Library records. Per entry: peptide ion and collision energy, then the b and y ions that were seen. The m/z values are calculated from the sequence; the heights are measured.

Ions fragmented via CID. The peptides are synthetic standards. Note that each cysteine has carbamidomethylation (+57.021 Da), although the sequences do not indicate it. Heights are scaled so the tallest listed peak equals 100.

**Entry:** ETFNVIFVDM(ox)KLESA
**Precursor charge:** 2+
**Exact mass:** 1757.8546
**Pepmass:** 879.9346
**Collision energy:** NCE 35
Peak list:
{306.1296, 1%}[y3] {378.1660, 1%}[b3] {419.2137, 1%}[y4] {492.2089, 1%}[b4] {528.2575, 1%}[y9++] {547.3086, 1%}[y5] {591.2773, 6%}[b5] {634.3337, 2%}[y11++] {670.8314, 12%}[b11++] {691.3552, 1%}[y12++]
{694.3440, 3%}[y6] {704.3614, 15%}[b6] {727.3734, 25%}[b12++] {764.8895, 2%}[y13++] {791.8947, 100%}[b13++] {809.3710, 12%}[y7] {815.4133, 3%}[y14++] {835.4107, 36%}[b14++] {851.4298, 6%}[b7] {908.4393, 4%}[y8]
{950.4982, 12%}[b8] {1055.5078, 13%}[y9] {1065.5251, 3%}[b9] {1168.5918, 7%}[y10] {1212.5605, 2%}[b10] {1267.6603, 1%}[y11] {1340.6555, 3%}[b11] {1381.7031, 1%}[y12] {1453.7396, 10%}[b12] {1528.7716, 1%}[y13]
{1582.7821, 2%}[b13]

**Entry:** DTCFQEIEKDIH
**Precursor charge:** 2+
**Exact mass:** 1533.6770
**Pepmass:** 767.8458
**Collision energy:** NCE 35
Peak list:
{217.0819, 1%}[b2] {269.1608, 32%}[y2] {377.1125, 8%}[b3] {384.1878, 9%}[y3] {442.2296, 1%}[y7++] {506.2589, 3%}[y8++] {512.2827, 26%}[y4] {524.1810, 5%}[b4] {576.2555, 2%}[b9++] {579.7931, 8%}[y9++]
{633.7690, 6%}[b10++] {641.3253, 25%}[y5] {652.2396, 7%}[b5] {659.8085, 21%}[y10++] {690.3110, 5%}[b11++] {710.3323, 54%}[y11++] {754.4094, 25%}[y6] {781.2821, 12%}[b6] {883.4520, 30%}[y7] {894.3662, 16%}[b7]
{1011.5106, 16%}[y8] {1023.4088, 17%}[b8] {1151.5038, 9%}[b9] {1158.5790, 17%}[y9] {1266.5306, 100%}[b10] {1318.6096, 2%}[y10] {1379.6147, 89%}[b11] {1419.6573, 1%}[y11]

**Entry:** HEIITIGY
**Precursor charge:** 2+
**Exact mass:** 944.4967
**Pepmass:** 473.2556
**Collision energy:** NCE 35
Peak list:
{182.0812, 44%}[y1] {239.1026, 62%}[y2] {247.1421, 3%}[b4++] {267.1088, 14%}[b2] {352.1867, 16%}[y3] {354.2080, 3%}[b6++] {380.1928, 3%}[b3] {382.7187, 21%}[b7++] {453.2344, 13%}[y4] {493.2769, 16%}[b4]
{566.3184, 2%}[y5] {594.3246, 20%}[b5] {679.4025, 1%}[y6] {707.4086, 100%}[b6] {764.4301, 81%}[b7] {808.4451, 1%}[y7]

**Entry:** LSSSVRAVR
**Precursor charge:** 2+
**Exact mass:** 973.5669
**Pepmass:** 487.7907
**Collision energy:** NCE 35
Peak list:
{175.1190, 52%}[y1] {201.1234, 15%}[b2] {251.1664, 2%}[y4++] {274.1874, 7%}[y2] {288.1554, 1%}[b3] {300.7007, 7%}[y5++] {344.2166, 6%}[y6++] {345.2245, 31%}[y3] {351.2007, 2%}[b7++] {375.1874, 3%}[b4]
{387.7327, 24%}[y7++] {431.2487, 48%}[y8++] {474.2558, 9%}[b5] {501.3256, 7%}[y4] {600.3940, 3%}[y5] {630.3569, 15%}[b6] {687.4260, 8%}[y6] {701.3940, 12%}[b7] {774.4581, 6%}[y7] {800.4625, 100%}[b8]
{861.4901, 6%}[y8]

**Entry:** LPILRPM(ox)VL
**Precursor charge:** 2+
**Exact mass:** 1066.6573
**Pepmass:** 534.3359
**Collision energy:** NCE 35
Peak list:
{211.1441, 10%}[b2] {231.1703, 1%}[y2] {297.2103, 1%}[b5++] {316.1834, 1%}[y5++] {324.2282, 7%}[b3] {378.2057, 1%}[y3] {419.2544, 3%}[b7++] {429.2675, 6%}[y7++] {437.3122, 5%}[b4] {468.7886, 31%}[b8++]
{475.2585, 12%}[y4] {477.7939, 100%}[y8++] {593.4133, 12%}[b5] {631.3596, 15%}[y5] {690.4661, 1%}[b6] {744.4437, 21%}[y6] {837.5015, 2%}[b7] {857.5277, 24%}[y7] {936.5699, 1%}[b8] {954.5805, 4%}[y8]

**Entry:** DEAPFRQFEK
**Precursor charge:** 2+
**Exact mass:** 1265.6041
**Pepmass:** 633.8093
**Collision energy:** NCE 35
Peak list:
{245.0768, 9%}[b2] {276.1554, 3%}[y2] {316.1139, 3%}[b3] {354.1954, 1%}[y5++] {413.1667, 1%}[b4] {422.7010, 1%}[b7++] {423.2238, 4%}[y3] {476.2560, 40%}[y7++] {496.2352, 2%}[b8++] {511.7745, 92%}[y8++]
{551.2824, 3%}[y4] {560.2351, 5%}[b5] {576.2958, 100%}[y9++] {707.3835, 3%}[y5] {716.3362, 3%}[b6] {844.3948, 3%}[b7] {854.4519, 2%}[y6] {951.5047, 17%}[y7] {991.4632, 8%}[b8] {1022.5418, 3%}[y8]
{1120.5059, 19%}[b9] {1151.5844, 1%}[y9]

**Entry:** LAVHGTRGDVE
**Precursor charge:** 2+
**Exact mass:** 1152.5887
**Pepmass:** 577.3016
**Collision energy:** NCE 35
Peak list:
{185.1284, 6%}[b2] {247.1288, 6%}[y2] {284.1969, 2%}[b3] {288.1428, 1%}[y5++] {362.1558, 7%}[y3] {367.1774, 2%}[y7++] {419.1772, 2%}[y4] {421.2558, 26%}[b4] {435.7068, 100%}[y8++] {454.2408, 62%}[b9++]
{478.2773, 10%}[b5] {485.2411, 90%}[y9++] {503.7751, 98%}[b10++] {520.7596, 46%}[y10++] {676.3260, 11%}[y6] {733.3475, 88%}[y7] {735.4260, 6%}[b7] {792.4475, 3%}[b8] {870.4064, 40%}[y8] {907.4744, 10%}[b9]
{969.4749, 15%}[y9] {1006.5428, 10%}[b10] {1040.5120, 2%}[y10]

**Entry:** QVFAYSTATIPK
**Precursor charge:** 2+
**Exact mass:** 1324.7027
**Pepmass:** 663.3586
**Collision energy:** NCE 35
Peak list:
{228.1343, 12%}[b2] {244.1656, 54%}[y2] {357.2496, 16%}[y3] {359.2107, 4%}[y7++] {375.2027, 10%}[b3] {440.7424, 1%}[y8++] {446.2398, 9%}[b4] {458.2973, 13%}[y4] {476.2609, 2%}[y9++] {529.3344, 14%}[y5]
{549.7951, 13%}[y10++] {599.3293, 4%}[y11++] {609.3031, 13%}[b5] {630.3821, 22%}[y6] {696.3351, 2%}[b6] {717.4141, 100%}[y7] {797.3828, 2%}[b7] {868.4199, 4%}[b8] {880.4775, 79%}[y8] {951.5146, 37%}[y9]
{969.4677, 5%}[b9] {1082.5516, 16%}[b10] {1098.5830, 86%}[y10] {1179.6045, 2%}[b11] {1197.6514, 1%}[y11]

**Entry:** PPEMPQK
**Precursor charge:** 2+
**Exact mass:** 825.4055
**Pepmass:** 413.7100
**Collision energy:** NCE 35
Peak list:
{147.1128, 10%}[y1] {195.1128, 4%}[b2] {275.1714, 1%}[y2] {316.6573, 1%}[y5++] {324.1554, 6%}[b3] {365.1836, 100%}[y6++] {372.2242, 8%}[y3] {455.1959, 22%}[b4] {503.2646, 11%}[y4] {552.2487, 3%}[b5]
{632.3073, 11%}[y5] {680.3073, 36%}[b6] {729.3600, 71%}[y6]

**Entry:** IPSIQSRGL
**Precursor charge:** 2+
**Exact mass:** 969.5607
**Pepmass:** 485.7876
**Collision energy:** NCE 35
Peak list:
{189.1234, 1%}[y2] {211.1441, 4%}[b2] {298.1761, 3%}[b3] {337.2032, 1%}[y6++] {345.2245, 1%}[y3] {380.7192, 1%}[y7++] {391.7296, 3%}[b7++] {411.2602, 3%}[b4] {420.2403, 4%}[b8++] {429.2456, 100%}[y8++]
{432.2565, 6%}[y4] {539.3188, 1%}[b5] {560.3151, 14%}[y5] {626.3508, 1%}[b6] {673.3992, 5%}[y6] {760.4312, 17%}[y7] {782.4519, 1%}[b7] {839.4734, 1%}[b8] {857.4839, 7%}[y8]

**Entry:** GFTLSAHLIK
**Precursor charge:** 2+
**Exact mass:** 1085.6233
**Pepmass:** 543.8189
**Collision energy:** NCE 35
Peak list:
{205.0972, 8%}[b2] {260.1969, 12%}[y2] {306.1448, 35%}[b3] {334.7081, 2%}[y6++] {357.6821, 1%}[b7++] {373.2809, 17%}[y3] {391.2502, 11%}[y7++] {414.2242, 1%}[b8++] {419.2289, 5%}[b4] {441.7740, 76%}[y8++]
{506.2609, 6%}[b5] {510.3398, 22%}[y4] {515.3082, 7%}[y9++] {577.2980, 4%}[b6] {581.3770, 28%}[y5] {668.4090, 100%}[y6] {714.3569, 11%}[b7] {781.4930, 50%}[y7] {827.4410, 20%}[b8] {882.5407, 43%}[y8]
{940.5251, 45%}[b9]